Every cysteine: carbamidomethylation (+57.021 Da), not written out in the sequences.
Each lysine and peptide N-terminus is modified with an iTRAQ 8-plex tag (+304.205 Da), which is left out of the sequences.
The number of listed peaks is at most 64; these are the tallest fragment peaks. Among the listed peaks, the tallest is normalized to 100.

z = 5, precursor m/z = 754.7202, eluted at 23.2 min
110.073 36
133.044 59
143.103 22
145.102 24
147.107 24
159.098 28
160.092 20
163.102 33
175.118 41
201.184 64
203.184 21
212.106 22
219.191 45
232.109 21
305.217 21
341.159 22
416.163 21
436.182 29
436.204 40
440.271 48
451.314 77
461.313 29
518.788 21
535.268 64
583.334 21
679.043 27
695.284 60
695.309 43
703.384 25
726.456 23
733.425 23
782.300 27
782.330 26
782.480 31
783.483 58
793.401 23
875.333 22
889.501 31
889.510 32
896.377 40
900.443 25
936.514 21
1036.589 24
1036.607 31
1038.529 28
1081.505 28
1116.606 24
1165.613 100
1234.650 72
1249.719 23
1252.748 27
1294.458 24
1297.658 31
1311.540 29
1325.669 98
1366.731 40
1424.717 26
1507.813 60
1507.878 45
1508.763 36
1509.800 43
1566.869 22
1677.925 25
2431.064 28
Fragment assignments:
| m/z | ion |
|---|---|
| 110.07 | immonium H |
| 133.04 | immonium C(cam) |
| 175.12 | y1 |
| 416.16 | int(CPAS) |
| 436.20 | y3 |
| 461.31 | b1 |
| 518.79 | b6(2+) |
| 535.27 | y4 |
| 695.28 | y5 |
| 726.46 | b4 |
| 782.33 | y6 |
| 889.51 | b5 |
| 896.38 | y7 |
| 1036.59 | b6 |
| 1081.51 | b15(2+) |
| 1165.61 | b7 |
| 1294.46 | y21-NH3(2+) |
| 1311.54 | y11 |
| 1325.67 | b8 |
| 1424.72 | b9 |
Leading candidate: RAPPYFECVCVDTFDHCPASCNSCVCTR (0.99)
Modified residues: only the fixed ones | Elemental formula: C149[13C]7H237N46[15N]O50S6 | Calculated mass: 3768.5977 Da | Share of listed intensity explained: 36% | Bond coverage: 15 of 27 | Precursor neutral mass: 3768.565 Da | Order not fixed by the main ion series: A2-P4, C10-D15, H16-C17, P18-C21, C26-T27

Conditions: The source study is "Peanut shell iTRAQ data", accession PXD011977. Sample from Arachis hypogaea. Sample details: run type: fraction series; material: shell; extract: high-pH reversed-phase peptide fraction; itraq channels: mixed treatment conditions. Enzyme used for proteolysis: trypsin. MS instrument: TripleTOF 5600.